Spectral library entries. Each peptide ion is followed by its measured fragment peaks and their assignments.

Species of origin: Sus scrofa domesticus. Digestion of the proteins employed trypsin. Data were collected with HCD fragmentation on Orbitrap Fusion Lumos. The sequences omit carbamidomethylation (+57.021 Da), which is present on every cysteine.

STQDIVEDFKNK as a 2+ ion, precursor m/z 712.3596
129.1029	40	y1-H2O
136.0763	8	?
143.0822	8	?
147.1136	13	y1
161.0928	12	a2
171.0773	13	b2-H2O
189.0878	15	b2
237.1354	11	?
244.0939	26	internal QD
261.1570	22	y2
299.1362	15	b3-H2O
308.1730	7	?
357.1782	7	internal QDI
389.2527	11	y3
414.1632	9	b4-H2O
432.1743	55	b4
453.2486	7	?
517.2651	11	a5
527.2493	9	b5-H2O
536.3212	24	y4
545.2593	12	b5
609.3137	19	y10-H2O++
609.8090	34	y10-NH3++
618.3201	22	y10++
651.3498	19	y5
668.8453	8	y11++
703.3546	10	precursor-H2O++
703.8525	12	precursor-NH3++
762.3789	10	y6-H2O
780.3914	50	y6
879.4605	100	y7
981.4651	9	?
992.5447	30	y8
1090.5487	7	y9-NH3
1107.5734	53	y9
1110.4973	7	?
1115.6193	7	?
1186.6558	14	?
1218.6039	10	y10-NH3
1235.6335	17	y10
Confidence: 0.99